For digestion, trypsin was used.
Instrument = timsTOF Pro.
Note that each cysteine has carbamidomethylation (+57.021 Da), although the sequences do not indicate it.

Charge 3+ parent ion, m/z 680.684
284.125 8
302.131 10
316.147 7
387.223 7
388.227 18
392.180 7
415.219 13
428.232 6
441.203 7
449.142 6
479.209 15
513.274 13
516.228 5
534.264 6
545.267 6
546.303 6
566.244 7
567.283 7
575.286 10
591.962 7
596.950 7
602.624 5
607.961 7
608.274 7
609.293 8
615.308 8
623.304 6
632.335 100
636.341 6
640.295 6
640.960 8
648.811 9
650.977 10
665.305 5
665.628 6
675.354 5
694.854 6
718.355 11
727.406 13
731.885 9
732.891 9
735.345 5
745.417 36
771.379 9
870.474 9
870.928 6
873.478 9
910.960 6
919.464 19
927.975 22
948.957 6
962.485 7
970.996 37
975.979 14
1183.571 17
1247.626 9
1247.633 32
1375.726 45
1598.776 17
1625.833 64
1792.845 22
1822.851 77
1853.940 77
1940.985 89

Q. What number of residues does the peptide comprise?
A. Residues: 17.

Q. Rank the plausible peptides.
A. VSDLYSKPYNQISEQLR
Confidence: 0.99

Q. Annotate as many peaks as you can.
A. b3-18 284.13; b3 302.13; a4 387.22; internal DLY 392.18; b4 415.22; y7-18^2 428.23; y9-17^2 567.28; b10-18^2 575.29; y5-17 615.31; y5 632.34; b6 665.31; y6-18 727.41; y12^2 731.89; y6 745.42; y7 873.48; y16-17^2 962.49; y16^2 971.00; y10 1247.63; y11 1375.73; y13 1625.83; y15 1853.94; y16 1940.99

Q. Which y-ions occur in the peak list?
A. y5, y6, y7, y10, y11, y12, y13, y15 and y16.